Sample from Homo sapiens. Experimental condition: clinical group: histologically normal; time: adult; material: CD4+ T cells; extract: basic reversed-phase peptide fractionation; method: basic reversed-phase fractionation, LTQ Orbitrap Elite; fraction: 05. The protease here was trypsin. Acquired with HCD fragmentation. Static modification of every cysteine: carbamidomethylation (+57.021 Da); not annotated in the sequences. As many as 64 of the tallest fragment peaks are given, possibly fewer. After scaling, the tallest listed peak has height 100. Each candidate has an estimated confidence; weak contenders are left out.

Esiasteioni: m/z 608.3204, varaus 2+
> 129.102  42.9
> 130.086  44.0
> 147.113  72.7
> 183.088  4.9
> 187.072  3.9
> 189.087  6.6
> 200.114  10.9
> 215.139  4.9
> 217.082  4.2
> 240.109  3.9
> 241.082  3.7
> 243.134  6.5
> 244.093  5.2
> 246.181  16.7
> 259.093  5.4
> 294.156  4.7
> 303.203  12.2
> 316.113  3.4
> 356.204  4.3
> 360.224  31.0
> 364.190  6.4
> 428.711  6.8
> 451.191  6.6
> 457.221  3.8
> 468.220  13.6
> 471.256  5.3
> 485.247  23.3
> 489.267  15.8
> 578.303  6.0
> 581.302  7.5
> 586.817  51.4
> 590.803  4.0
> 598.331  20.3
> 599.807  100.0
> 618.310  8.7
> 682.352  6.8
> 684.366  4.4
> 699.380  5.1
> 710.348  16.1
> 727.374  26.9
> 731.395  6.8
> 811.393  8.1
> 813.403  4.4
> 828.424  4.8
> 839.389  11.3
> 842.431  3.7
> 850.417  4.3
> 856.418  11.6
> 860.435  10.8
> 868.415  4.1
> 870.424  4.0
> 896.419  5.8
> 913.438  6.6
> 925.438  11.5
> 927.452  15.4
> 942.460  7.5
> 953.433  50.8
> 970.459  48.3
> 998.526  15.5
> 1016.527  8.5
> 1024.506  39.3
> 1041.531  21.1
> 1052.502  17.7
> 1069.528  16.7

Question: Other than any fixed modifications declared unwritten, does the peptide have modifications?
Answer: Yes. Modification list: carbamylation on the N-terminus.

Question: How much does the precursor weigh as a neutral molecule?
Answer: Evaluating 2 × (m/z − 1.00728) gives 1214.626 Da.

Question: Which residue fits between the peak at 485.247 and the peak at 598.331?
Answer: The residue matching the gap of 113.084 is leucine or isoleucine (L/I), residue mass 113.084.

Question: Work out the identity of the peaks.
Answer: 147.113 -> y1; 246.181 -> y2; 303.203 -> y3; 360.224 -> y4; 489.267 -> y5; 618.310 -> y6; 731.395 -> y7; 860.435 -> y8; 1016.527 -> y10; 200.114 -> b1; 356.204 -> b3; 485.247 -> b4; 598.331 -> b5; 727.374 -> b6; 364.190 -> b6++; 856.418 -> b7; 428.711 -> b7++; 913.438 -> b8; 457.221 -> b8++; 970.459 -> b9; 1069.528 -> b10; 129.102 -> y1-H2O; 130.086 -> y1-NH3; 471.256 -> y5-H2O; 842.431 -> y8-H2O; 240.109 -> b2-NH3; 468.220 -> b4-NH3; 581.302 -> b5-NH3; 710.348 -> b6-NH3; 839.389 -> b7-NH3; 896.419 -> b8-NH3; 953.433 -> b9-NH3; 1052.502 -> b10-NH3; 699.380 -> a6; 828.424 -> a7; 942.460 -> a9; 1041.531 -> a10; 599.807 -> precursor-NH3++; 187.072 -> int. EG; 215.139 -> int. EI-CO; 241.082 -> int. EE-H2O; 243.134 -> int. EI; 244.093 -> int. EGG; 259.093 -> int. EE; 316.113 -> int. EEG

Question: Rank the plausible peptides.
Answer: {"(+43.01)-RGVEIEEGGVK": "99%"}

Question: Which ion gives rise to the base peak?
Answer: The m/z 599.807 peak is precursor-NH3++, meaning the whole peptide after loss of ammonia.

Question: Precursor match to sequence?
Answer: The mass error is +0.6 ppm, as the calculated m/z is 608.3200.